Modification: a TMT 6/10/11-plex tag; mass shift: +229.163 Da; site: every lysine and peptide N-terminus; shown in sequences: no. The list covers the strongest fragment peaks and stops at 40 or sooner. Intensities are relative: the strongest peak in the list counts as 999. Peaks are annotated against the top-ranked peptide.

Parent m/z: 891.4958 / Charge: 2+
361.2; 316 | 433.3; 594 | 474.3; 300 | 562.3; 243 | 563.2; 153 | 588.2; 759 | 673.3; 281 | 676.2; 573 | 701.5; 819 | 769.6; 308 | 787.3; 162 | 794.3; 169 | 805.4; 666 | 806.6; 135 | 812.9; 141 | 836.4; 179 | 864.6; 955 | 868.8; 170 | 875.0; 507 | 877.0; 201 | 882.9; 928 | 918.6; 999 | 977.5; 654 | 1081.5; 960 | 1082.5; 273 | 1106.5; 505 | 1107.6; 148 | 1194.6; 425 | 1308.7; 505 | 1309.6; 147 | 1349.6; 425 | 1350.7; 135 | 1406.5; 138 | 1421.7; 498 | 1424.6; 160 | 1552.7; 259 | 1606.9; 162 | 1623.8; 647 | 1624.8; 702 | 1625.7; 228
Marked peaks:
433.3 y2
562.3 y3
676.2 y4
805.4 y5
918.6 y6
1081.5 y7
1194.6 y8
1308.7 y9
1421.7 y10
361.2 b1
474.3 b2
588.2 b3
701.5 b4
977.5 b6
1106.5 b7
1349.6 b9
787.3 y5-H2O
673.3 a4
836.4 a5
882.9 prec-H2O++
806.6 y5 iso1
1082.5 y7 iso1
1107.6 b7 iso1
1309.6 y9 iso1
1350.7 b9 iso1
Best candidate: MLNLYIENEGK (0.99)
Mods: only the fixed ones | Calculated mass: 1780.9799 Da | Precursor mass error: -1.6 ppm | Bond coverage: 9 of 10 | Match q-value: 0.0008 | Species: Homo sapiens | Observed mass: 1780.977 Da | Stretches of unproven order: G10-K11

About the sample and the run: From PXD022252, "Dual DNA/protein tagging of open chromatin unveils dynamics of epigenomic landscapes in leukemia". Organism(s): Homo sapiens. Experimental condition: material: nuclear lysate; extract: streptavidin enrichment of biotin-tagged chromatin proteins. Cleavage enzyme: trypsin. Instrument: LTQ Orbitrap (fragmentation by CID). The fragment scans are low resolution (about ±0.5 m/z).